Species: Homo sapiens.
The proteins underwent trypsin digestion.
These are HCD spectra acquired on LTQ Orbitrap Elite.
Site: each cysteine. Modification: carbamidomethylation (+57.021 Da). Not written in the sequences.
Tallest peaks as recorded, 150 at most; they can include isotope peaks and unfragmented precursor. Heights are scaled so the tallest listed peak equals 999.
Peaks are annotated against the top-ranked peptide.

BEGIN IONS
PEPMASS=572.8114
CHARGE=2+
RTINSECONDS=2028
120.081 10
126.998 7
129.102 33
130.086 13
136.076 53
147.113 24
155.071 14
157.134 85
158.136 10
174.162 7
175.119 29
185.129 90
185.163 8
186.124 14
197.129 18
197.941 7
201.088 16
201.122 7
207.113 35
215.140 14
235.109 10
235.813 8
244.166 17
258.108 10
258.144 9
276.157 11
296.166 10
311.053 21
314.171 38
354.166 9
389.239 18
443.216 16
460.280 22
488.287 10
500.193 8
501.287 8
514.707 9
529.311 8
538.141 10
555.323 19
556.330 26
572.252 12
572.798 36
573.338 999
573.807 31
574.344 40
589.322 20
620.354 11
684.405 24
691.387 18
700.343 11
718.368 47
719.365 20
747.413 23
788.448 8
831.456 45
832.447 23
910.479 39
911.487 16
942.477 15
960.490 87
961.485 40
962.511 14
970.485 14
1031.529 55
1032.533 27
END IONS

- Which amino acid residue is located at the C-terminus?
  Lysine, symbol K.

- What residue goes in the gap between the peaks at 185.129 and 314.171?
  The distance between the peaks is 129.042, which fits the residue mass of glutamate (E), 129.043.

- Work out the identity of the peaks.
  129.102 = y1-H2O | 130.086 = y1-NH3 | 147.113 = y1 | 157.134 = a2 | 158.136 = a2 isotope | 185.129 = b2 | 201.088 = int. AE | 258.144 = y2-H2O | 276.157 = y2 | 296.166 = b3-H2O | 314.171 = b3 | 389.239 = y3 | 443.216 = int. AELE | 460.280 = y4 | 589.322 = y5 | 700.343 = y6-H2O | 718.368 = y6 | 719.365 = y6 isotope | 831.456 = y7 | 942.477 = y8-H2O | 960.490 = y8 | 1031.529 = y9 | 1032.533 = y9 isotope

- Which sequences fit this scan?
  LAELEEALQ[+0.9840]K
Certainty: 99%
Also possible: none in contention

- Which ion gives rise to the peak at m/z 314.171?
  The ion at m/z 314.171 is b3, corresponding to the first 3 residues (LAE), charge 1+.

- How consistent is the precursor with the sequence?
  Taking 572.8084 as the calculated m/z, the error equals +5.2 ppm.

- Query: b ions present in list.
  b2 and b3.